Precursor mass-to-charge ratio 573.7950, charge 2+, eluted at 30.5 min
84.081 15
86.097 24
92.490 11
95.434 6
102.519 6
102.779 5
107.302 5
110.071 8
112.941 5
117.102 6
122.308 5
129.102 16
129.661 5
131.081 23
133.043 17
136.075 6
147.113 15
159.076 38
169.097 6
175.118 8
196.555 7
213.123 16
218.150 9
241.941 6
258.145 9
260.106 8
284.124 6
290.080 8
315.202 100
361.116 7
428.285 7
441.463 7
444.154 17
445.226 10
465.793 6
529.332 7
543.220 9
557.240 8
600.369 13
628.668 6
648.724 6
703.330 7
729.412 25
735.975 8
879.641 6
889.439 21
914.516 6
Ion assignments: 147.11 y1 +K, 218.15 y2 +A, 315.20 y3 +P, 428.29 y4 +I, 529.33 y5 +T, 600.37 y6 +A, 729.41 y7 +E, 889.44 y8 +C(cam), 445.23 y8²⁺, 159.08 b2 +SA, 258.15 b3 +V, 129.10 y1-H2O, 131.08 a2, 169.10 internal PA, 260.11 internal VC(cam), 290.08 internal C(cam)E, 361.12 internal C(cam)EA, 84.08 Imm-K-NH3, 86.10 Imm-L/I, 133.04 Imm-C(cam)
What it could be: {"SAVC(cam)EATIPAK": "99%"}
Molecular formula: C48H83N13O17S; Calculated monoisotopic mass: 1145.5751 Da; Mass error: +0.3 ppm; Matched intensity: 66%; Bonds covered: 9 of 10; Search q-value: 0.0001; Protein match: 3-hydroxy-3-methylglutaryl coenzyme A reductase (HMGCR, A0A671VK85); Taxon: Sparus aurata; Observed mass: 1145.575 Da; Order not shown by the fragments: S1-A2

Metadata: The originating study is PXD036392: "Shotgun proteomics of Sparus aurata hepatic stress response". The sample comes from Sparus aurata. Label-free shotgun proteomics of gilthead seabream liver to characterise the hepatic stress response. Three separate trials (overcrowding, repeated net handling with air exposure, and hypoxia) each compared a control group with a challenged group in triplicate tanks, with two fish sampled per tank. Digest: trypsin. Instrument for these spectra: Q Exactive.